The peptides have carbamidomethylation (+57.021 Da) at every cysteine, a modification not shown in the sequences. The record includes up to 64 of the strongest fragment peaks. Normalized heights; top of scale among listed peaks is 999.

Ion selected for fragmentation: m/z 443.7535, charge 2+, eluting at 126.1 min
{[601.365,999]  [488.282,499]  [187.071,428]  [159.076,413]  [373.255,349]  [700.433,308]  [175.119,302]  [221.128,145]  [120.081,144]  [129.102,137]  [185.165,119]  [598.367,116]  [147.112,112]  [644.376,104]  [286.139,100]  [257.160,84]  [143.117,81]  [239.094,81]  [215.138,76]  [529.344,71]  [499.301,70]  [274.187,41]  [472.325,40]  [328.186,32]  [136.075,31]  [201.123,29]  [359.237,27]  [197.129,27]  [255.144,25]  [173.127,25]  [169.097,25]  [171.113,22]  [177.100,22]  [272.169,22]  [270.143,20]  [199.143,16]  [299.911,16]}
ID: DAVLDVVR 0.99
Modified residues: none
Calculated monoisotopic mass: 885.4920 Da
Intensity explained: 71%
Bond coverage: 6 of 7
Specificity: one end was not made by the enzyme
Order taken from the database: D1-A2
Ion assignments: 143.117 = internal AV-CO, 159.076 = a2, 171.113 = internal AV, 175.119 = y1, 187.071 = b2, 199.143 = internal VV, 257.160 = y2-NH3, 274.187 = y2, 286.139 = b3, 328.186 = internal VLD, 373.255 = y3, 488.282 = y4, 601.365 = y5, 700.433 = y6

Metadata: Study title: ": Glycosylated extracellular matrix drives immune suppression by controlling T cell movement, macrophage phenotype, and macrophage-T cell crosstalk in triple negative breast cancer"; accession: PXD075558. The sample was obtained from Homo sapiens. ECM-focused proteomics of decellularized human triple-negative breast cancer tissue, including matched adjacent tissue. Digest: trypsin. Measurements were performed with Q Exactive as the instrument.